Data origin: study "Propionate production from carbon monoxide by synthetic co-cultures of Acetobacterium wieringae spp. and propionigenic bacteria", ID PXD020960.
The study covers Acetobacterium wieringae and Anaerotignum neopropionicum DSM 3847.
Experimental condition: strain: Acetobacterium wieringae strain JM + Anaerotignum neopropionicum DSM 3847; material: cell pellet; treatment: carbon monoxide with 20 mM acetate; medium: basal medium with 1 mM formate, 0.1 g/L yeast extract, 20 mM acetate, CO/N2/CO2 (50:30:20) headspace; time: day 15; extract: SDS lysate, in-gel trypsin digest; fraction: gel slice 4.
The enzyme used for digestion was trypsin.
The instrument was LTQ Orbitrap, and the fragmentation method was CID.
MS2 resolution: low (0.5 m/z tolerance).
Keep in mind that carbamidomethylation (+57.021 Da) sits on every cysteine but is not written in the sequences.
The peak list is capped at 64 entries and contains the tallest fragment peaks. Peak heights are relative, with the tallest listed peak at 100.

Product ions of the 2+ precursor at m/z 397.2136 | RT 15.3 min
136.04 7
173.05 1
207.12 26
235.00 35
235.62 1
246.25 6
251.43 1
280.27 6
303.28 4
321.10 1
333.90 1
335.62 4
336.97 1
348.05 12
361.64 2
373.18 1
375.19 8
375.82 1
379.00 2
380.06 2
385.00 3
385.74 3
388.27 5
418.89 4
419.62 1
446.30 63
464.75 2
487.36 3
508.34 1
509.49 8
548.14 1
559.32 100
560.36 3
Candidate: AYIAEAR (prob. 99%)
Calculated mass: 792.4130 Da | Share of listed intensity explained: 85% | Bond coverage: 5 of 6 | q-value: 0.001 | Precursor neutral mass: 792.413 Da
Interpreted peaks: imm Y at 136.04 | a2 at 207.12 | b2 at 235.00 | y2 at 246.25 | y5²⁺ at 280.27 | b3 at 348.05 | y6²⁺ at 361.64 | y3 at 375.19 | p-H2O²⁺ at 388.27 | y4 at 446.30 | y5 at 559.32 | y5 iso1 at 560.36